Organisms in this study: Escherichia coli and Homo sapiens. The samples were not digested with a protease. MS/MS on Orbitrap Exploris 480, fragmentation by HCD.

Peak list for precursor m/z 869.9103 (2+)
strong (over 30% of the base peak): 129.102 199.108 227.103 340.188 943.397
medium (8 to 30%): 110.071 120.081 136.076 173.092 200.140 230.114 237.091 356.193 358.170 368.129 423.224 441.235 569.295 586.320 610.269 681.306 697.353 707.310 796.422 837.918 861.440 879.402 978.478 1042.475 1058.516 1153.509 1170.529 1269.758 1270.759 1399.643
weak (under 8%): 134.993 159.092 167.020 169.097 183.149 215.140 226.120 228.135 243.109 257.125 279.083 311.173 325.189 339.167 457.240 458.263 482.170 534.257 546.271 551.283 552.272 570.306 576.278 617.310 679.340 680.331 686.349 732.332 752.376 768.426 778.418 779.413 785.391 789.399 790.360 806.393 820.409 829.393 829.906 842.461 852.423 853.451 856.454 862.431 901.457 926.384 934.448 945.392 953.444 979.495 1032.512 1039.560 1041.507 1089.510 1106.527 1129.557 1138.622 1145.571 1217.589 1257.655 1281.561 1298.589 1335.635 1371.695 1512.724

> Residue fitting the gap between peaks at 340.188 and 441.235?
The spacing of 101.047 matches threonine (T), whose residue mass is 101.048.

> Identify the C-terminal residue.
Alanine, written A.

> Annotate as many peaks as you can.
imm(F) 120.081
y2-CH4SO+ 173.092
a2+ 199.108
int. AK 200.140
int. LT 215.140
b2+ 227.103
int. QV 228.135
int. TQ 230.114
y2+ 237.091
int. QQ 257.125
int. MM[Oxidation] 279.083
b3+ 340.188
int. QQV 356.193
int. TQQ 358.170
y3+ 368.129
b4-H2O+ 423.224
b4+ 441.235
int. TQQV 457.240
y4+ 482.170
y5-CH4SO+ 546.271
b5-H2O+ 551.283
b5-NH3+ 552.272
b5+ 569.295
y5+ 610.269
y6-CH4SO+ 617.310
b6-H2O+ 679.340
b6-NH3+ 680.331
y6+ 681.306
b12++ 686.349
b6+ 697.353
y7-CH4SO+ 732.332
a7+ 768.426
b7-H2O+ 778.418
b7+ 796.422
precursor-CH4SO++ 837.918
y8-CH4SO+ 879.402
y8-NH3+ 926.384
y8+ 943.397
y9-CH4SO+ 978.478
y9+ 1042.475
b9+ 1058.516
y10-CH4SO+ 1106.527
b10+ 1129.557
y10-NH3+ 1153.509
y10+ 1170.529
b11+ 1257.655
y11-NH3+ 1281.561
y11+ 1298.589
y12-CH4SO+ 1335.635
b12+ 1371.695
y12+ 1399.643
y13+ 1512.724

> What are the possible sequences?
PELTQQVFDAKNMM[Oxidation]A
ID confidence: very likely
Alternatives: none in contention

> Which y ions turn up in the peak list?
y2, y3, y4, y5, y6, y8, y9, y10, y11, y12 and y13.

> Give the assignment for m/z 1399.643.
The peak at m/z 1399.643 belongs to y12+, i.e. the last 12 residues (TQQVFDAKNMMA), charge 1+.

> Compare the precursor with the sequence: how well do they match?
Theoretical m/z = 869.9106, thus error = -0.3 ppm.

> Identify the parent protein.
Tubulin beta chain (TUBB, P07437, Homo sapiens), residues 287 to 301.